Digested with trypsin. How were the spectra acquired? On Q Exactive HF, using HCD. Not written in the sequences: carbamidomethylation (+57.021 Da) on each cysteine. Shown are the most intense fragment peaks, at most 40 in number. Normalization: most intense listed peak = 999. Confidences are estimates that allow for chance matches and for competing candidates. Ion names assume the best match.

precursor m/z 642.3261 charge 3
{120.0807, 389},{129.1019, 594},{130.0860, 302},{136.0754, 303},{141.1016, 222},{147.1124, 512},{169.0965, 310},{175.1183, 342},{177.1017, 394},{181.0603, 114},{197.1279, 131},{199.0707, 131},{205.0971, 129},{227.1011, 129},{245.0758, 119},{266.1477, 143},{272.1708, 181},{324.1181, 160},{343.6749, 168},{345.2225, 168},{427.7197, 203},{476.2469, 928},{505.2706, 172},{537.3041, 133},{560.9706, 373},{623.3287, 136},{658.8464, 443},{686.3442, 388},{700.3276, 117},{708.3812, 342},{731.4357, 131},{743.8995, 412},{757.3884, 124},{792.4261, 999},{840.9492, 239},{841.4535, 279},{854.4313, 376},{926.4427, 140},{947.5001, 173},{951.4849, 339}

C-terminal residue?
R (arginine).

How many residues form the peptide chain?
The peptide has 19 residues.

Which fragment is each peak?
y1 +R at 175.1183; y5 at 505.2706; y7 +LL at 731.4357; y10++ +RDA at 537.3041; y12++ +GD at 623.3287; y13++ +A at 658.8464; y14++ +V at 708.3812; y15++ +A at 743.8995; y16++ +P at 792.4261; y17++ +P at 840.9492; y17+++ at 560.9706; b2 +ED at 245.0758; b3-H2O at 324.1181; PPA internal at 266.1477; y17++ iso1 at 841.4535

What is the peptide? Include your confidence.
EDPPAVAGDRDALLAATSR
Reliability: almost certain, 99%
Next best: none found